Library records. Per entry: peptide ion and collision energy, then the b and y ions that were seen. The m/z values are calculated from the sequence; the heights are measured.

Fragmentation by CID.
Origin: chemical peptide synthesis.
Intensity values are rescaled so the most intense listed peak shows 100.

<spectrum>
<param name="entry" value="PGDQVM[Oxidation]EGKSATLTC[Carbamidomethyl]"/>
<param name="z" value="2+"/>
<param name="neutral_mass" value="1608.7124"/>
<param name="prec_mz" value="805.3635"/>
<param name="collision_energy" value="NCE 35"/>
<MZ>270.108 280.096 393.180 398.167 479.719 494.228 497.235 523.235 557.249 558.753 565.265 609.277 644.271 652.297 665.819 670.813 716.343 728.326 756.837 773.313 780.392 830.335 837.413 958.430 966.456 1045.462 1113.491 1116.499 1212.560 1217.547 1330.631 1340.618 1431.678</MZ>
<i>9.0 24.0 7.0 12.0 5.0 5.0 21.0 1.0 1.0 7.0 3.0 3.0 17.0 9.0 10.0 5.0 26.0 2.0 4.0 100.0 5.0 5.0 24.0 28.0 16.0 5.0 29.0 25.0 8.0 21.0 42.0 4.0 9.0</i>
<annotation>"b3" "y2" "y3" "b4" "b9++" "y4" "b5" "b10++" "y10++" "b11++" "y5" "b12++" "b6" "y6" "b13++" "y12++" "b14++" "y13++" "y14++" "b7" "y7" "b8" "y8" "b9" "y9" "b10" "y10" "b11" "y11" "b12" "b13" "y12" "b14"</annotation>
</spectrum>

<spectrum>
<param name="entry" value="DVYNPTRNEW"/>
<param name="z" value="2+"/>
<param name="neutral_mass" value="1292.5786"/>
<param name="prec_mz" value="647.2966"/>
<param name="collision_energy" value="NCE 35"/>
<MZ>205.097 215.103 334.140 378.166 401.696 448.183 458.717 492.209 540.249 545.252 589.262 589.783 604.284 690.309 705.331 802.384 846.410 916.427 960.453 1079.490 1089.496</MZ>
<i>10.0 5.0 3.0 12.0 4.0 11.0 3.0 24.0 66.0 22.0 3.0 5.0 7.0 4.0 4.0 100.0 28.0 37.0 9.0 10.0 49.0</i>
<annotation>"y1" "b2" "y2" "b3" "y6++" "y3" "y7++" "b4" "y8++" "b9++" "b5" "y9++" "y4" "b6" "y5" "y6" "b7" "y7" "b8" "y8" "b9"</annotation>
</spectrum>

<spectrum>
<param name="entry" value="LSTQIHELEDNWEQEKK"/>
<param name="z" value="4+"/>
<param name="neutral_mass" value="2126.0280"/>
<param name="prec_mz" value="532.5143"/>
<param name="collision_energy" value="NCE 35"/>
<MZ>201.123 275.208 481.241 566.609 603.275 609.295 642.978 660.981 671.989 724.339 792.868 849.410</MZ>
<i>3.0 2.0 5.0 7.0 4.0 5.0 100.0 38.0 89.0 3.0 3.0 3.0</i>
<annotation>"b2" "y2" "y7++" "y13+++" "y9++" "y14+++" "y15+++" "b16+++" "y16+++" "y11++" "y12++" "y13++"</annotation>
</spectrum>

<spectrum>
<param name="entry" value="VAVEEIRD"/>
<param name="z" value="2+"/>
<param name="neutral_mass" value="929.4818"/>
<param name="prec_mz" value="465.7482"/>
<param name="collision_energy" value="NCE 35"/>
<MZ>171.113 270.181 290.146 331.161 380.695 399.224 403.230 416.214 528.266 532.273 641.350 661.315 760.384 797.452 831.421</MZ>
<i>41.0 20.0 15.0 2.0 83.0 54.0 20.0 4.0 10.0 38.0 7.0 77.0 100.0 4.0 13.0</i>
<annotation>"b2" "b3" "y2" "y5++" "y6++" "b4" "y3" "y7++" "b5" "y4" "b6" "y5" "y6" "b7" "y7"</annotation>
</spectrum>

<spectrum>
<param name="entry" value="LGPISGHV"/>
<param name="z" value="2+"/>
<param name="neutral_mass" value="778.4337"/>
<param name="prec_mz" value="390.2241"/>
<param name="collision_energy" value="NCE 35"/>
<MZ>171.113 305.171 312.167 333.682 381.250 399.199 468.282 512.283 609.336 666.357</MZ>
<i>2.0 100.0 4.0 3.0 5.0 7.0 2.0 2.0 6.0 5.0</i>
<annotation>"b2" "y6++" "y3" "y7++" "b4" "y4" "b5" "y5" "y6" "y7"</annotation>
</spectrum>

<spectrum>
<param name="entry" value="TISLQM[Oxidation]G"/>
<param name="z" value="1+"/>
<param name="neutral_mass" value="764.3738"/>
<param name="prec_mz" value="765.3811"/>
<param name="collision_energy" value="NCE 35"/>
<MZ>223.075 302.171 351.133 415.255 464.217 543.314 551.249 664.333 690.349</MZ>
<i>8.0 3.0 39.0 4.0 17.0 34.0 100.0 2.0 37.0</i>
<annotation>"y2" "b3" "y3" "b4" "y4" "b5" "y5" "y6" "b6"</annotation>
</spectrum>

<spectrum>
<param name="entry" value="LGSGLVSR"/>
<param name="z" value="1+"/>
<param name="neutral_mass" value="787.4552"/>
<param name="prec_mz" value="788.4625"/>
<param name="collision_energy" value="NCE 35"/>
<MZ>258.145 262.151 315.166 361.219 428.250 474.303 527.319 531.325 614.351 618.357 675.378</MZ>
<i>31.8 15.9 77.3 27.3 100.0 22.7 79.5 75.0 31.8 63.6 56.8</i>
<annotation>"b3" "y2" "b4" "y3" "b5" "y4" "b6" "y5" "b7" "y6" "y7"</annotation>
</spectrum>

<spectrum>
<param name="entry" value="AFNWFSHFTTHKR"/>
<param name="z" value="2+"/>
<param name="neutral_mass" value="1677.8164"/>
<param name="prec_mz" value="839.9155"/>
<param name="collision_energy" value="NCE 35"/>
<MZ>303.214 333.156 440.273 463.751 507.267 519.235 541.320 580.802 620.283 642.368 666.303 673.841 688.812 730.863 753.336 789.437 804.397 890.394 926.495 1013.528 1037.463 1138.510 1160.596 1239.558 1346.675 1376.617 1460.718 1504.712</MZ>
<i>7.1 11.9 11.9 4.8 4.8 14.3 21.4 7.1 2.4 50.0 9.5 16.7 4.8 54.8 14.3 66.7 38.1 14.3 52.4 100.0 21.4 11.9 59.5 7.1 11.9 7.1 4.8 33.3</i>
<annotation>"y2" "b3" "y3" "y7++" "y8++" "b4" "y4" "y9++" "b10++" "y5" "b5" "y10++" "b11++" "y11++" "b6" "y6" "y12++" "b7" "y7" "y8" "b8" "b9" "y9" "b10" "y10" "b11" "y11" "b12"</annotation>
</spectrum>

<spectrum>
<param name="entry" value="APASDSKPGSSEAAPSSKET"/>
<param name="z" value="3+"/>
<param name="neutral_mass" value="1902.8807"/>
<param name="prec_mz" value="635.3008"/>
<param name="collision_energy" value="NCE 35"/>
<MZ>240.134 249.108 276.137 324.664 327.166 360.182 377.203 377.690 406.201 442.193 449.717 460.222 464.235 493.233 503.738 529.225 547.254 551.267 557.754 575.765 593.273 624.291 628.791 648.320 657.320 677.318 688.339 719.357 720.834 731.855 754.373 764.350 789.368 790.394 811.394 828.397 832.884 868.403 892.919 898.427 916.929 919.437 985.458 1114.501 1185.538 1247.575 1256.575</MZ>
<i>6.0 3.0 1.0 23.0 5.0 5.0 2.0 1.0 1.0 8.0 1.0 1.0 3.0 4.0 1.0 18.0 5.0 9.0 33.0 4.0 44.0 16.0 6.0 70.0 11.0 6.0 5.0 17.0 15.0 27.0 3.0 12.0 27.0 24.0 1.0 17.0 54.0 100.0 27.0 4.0 6.0 3.0 5.0 2.0 2.0 3.0 8.0</i>
<annotation>"b3" "y2" "y5++" "y6++" "b4" "y7++" "y3" "b8++" "b9++" "b5" "b10++" "y9++" "y4" "b11++" "y10++" "b6" "y11++" "y5" "b12++" "y12++" "b13++" "y13++" "b14++" "y6" "b7" "b15++" "y14++" "y7" "b16++" "y15++" "b8" "b17++" "y16++" "y8" "b9" "b18++" "y17++" "y18++" "b19++" "b10" "y19++" "y9" "b11" "b12" "b13" "y13" "b14"</annotation>
</spectrum>

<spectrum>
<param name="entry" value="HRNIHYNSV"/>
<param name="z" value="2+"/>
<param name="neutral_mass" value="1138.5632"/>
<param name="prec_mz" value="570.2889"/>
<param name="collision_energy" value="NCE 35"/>
<MZ>205.118 261.151 294.167 319.161 329.680 408.210 411.212 468.233 482.225 501.759 511.749 521.294 619.283 658.353 732.367 821.417 846.410 935.459 1002.512</MZ>
<i>2.0 3.0 7.0 6.0 18.0 4.0 28.0 100.0 10.0 11.0 78.0 59.0 31.0 69.0 1.0 34.0 6.0 1.0 4.0</i>
<annotation>"y2" "b4++" "b2" "y3" "b5++" "b3" "b6++" "b7++" "y4" "y8++" "b8++" "b4" "y5" "b5" "y6" "b6" "y7" "b7" "y8"</annotation>
</spectrum>

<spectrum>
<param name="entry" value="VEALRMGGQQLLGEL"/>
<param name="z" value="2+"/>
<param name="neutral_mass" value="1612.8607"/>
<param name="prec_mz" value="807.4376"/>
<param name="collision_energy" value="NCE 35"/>
<MZ>300.155 318.166 407.716 413.239 431.250 535.774 544.334 569.341 592.316 601.322 648.858 657.864 672.393 677.369 693.382 700.381 741.890 757.403 814.424 857.473 914.494 942.483 1045.535 1070.541 1183.625 1201.636 1296.709 1314.720 1353.731 1385.757</MZ>
<i>5.0 2.0 1.0 3.0 6.0 6.0 5.0 11.0 24.0 1.0 43.0 6.0 9.0 16.0 9.0 10.0 100.0 8.0 2.0 2.0 7.0 10.0 7.0 12.0 21.0 6.0 19.0 1.0 4.0 3.0</i>
<annotation>"b3" "y3" "b8++" "b4" "y4" "b10++" "y5" "b5" "b11++" "y11++" "b12++" "y12++" "y6" "b13++" "y13++" "b6" "b14++" "b7" "b8" "y8" "y9" "b9" "y10" "b10" "b11" "y11" "b12" "y12" "b13" "y13"</annotation>
</spectrum>

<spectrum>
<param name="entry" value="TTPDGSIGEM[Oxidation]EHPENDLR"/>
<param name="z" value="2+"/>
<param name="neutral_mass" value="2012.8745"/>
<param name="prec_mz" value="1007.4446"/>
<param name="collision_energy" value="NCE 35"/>
<MZ>288.203 403.230 415.182 517.273 559.236 578.756 636.264 643.278 671.788 672.320 728.330 729.341 743.368 749.312 771.846 800.357 806.333 857.870 858.384 863.847 880.427 906.397 956.921 1134.462 1156.505 1271.521 1285.548 1342.569 1455.653 1497.616 1611.659 1726.686 1811.786 1839.770</MZ>
<i>14.9 6.0 3.0 7.5 4.5 3.0 13.4 4.5 1.5 7.5 14.9 6.0 100.0 1.5 7.5 67.2 7.5 7.5 6.0 1.5 19.4 95.5 6.0 3.0 13.4 25.4 6.0 20.9 4.5 3.0 1.5 23.9 3.0 4.5</i>
<annotation>"y2" "y3" "b4" "y4" "b6" "y9++" "b12++" "y10++" "y11++" "b7" "y12++" "b8" "y6" "b14++" "y13++" "y14++" "b15++" "y15++" "b9" "b16++" "y7" "y16++" "y17++" "b11" "y9" "b12" "y10" "y11" "y12" "b14" "b15" "b16" "y16" "b17"</annotation>
</spectrum>

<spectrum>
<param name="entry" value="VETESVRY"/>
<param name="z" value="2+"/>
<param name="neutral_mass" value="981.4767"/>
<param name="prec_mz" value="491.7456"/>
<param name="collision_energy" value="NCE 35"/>
<MZ>182.081 229.118 330.166 338.182 377.690 401.209 437.251 442.211 459.209 524.283 546.241 645.309 653.325 754.373 801.410 883.416</MZ>
<i>4.0 39.0 6.0 9.0 7.0 13.0 5.0 2.0 6.0 17.0 1.0 2.0 12.0 100.0 10.0 3.0</i>
<annotation>"y1" "b2" "b3" "y2" "y6++" "b7++" "y3" "y7++" "b4" "y4" "b5" "b6" "y5" "y6" "b7" "y7"</annotation>
</spectrum>

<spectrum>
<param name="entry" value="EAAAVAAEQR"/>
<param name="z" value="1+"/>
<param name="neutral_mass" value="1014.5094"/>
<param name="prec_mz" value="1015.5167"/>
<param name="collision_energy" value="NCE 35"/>
<MZ>303.178 503.257 513.267 574.294 584.304 673.363 713.346 744.400 815.437 841.405 886.474</MZ>
<i>21.0 2.0 10.0 5.0 6.0 2.0 7.0 11.0 12.0 25.0 100.0</i>
<annotation>"y2" "y4" "b6" "y5" "b7" "y6" "b8" "y7" "y8" "b9" "y9"</annotation>
</spectrum>